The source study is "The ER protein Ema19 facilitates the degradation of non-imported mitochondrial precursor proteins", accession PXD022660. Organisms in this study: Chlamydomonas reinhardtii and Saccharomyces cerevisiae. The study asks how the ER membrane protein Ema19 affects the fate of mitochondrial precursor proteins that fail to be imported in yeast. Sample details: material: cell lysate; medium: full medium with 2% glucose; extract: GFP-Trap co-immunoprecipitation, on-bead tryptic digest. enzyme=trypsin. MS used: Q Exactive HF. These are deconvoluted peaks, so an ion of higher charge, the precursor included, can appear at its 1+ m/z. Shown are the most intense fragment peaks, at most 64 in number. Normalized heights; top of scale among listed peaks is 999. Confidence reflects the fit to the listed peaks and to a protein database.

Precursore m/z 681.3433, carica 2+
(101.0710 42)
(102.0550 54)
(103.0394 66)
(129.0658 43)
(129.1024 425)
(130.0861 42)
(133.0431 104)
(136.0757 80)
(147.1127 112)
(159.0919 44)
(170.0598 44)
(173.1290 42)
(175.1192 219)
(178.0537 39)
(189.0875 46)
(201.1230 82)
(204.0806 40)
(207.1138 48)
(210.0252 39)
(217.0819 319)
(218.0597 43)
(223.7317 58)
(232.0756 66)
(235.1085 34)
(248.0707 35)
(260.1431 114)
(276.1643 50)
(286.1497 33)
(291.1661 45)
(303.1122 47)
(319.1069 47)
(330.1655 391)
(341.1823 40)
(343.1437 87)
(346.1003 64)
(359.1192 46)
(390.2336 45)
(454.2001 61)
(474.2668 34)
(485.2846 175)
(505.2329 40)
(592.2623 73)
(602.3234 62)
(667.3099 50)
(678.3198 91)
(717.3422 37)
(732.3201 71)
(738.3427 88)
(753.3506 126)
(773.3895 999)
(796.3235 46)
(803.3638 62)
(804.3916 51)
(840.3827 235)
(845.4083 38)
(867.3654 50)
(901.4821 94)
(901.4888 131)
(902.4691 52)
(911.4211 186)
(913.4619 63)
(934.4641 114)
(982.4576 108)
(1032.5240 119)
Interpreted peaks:
773.3895	y7
330.1655	b3
217.0819	b2
175.1192	y1
1032.5240	y9
982.4576	b9-NH3
901.4821	y8
102.0550	imm E
276.1643	y2
189.0875	a2
101.0710	imm Q
Best match: SELMKPNAQSTR
ID confidence: 0.99
Runners-up: none in contention
Mods: none
Chemical formula: C55H96N18O20S
Error: -3.6 ppm
Share of listed intensity explained: 38%
Bonds covered: 6 of 11
Source protein: SED5-binding protein 3 (SFB3, P38810)
Taxon: Saccharomyces cerevisiae
Observed mass: 1360.672 Da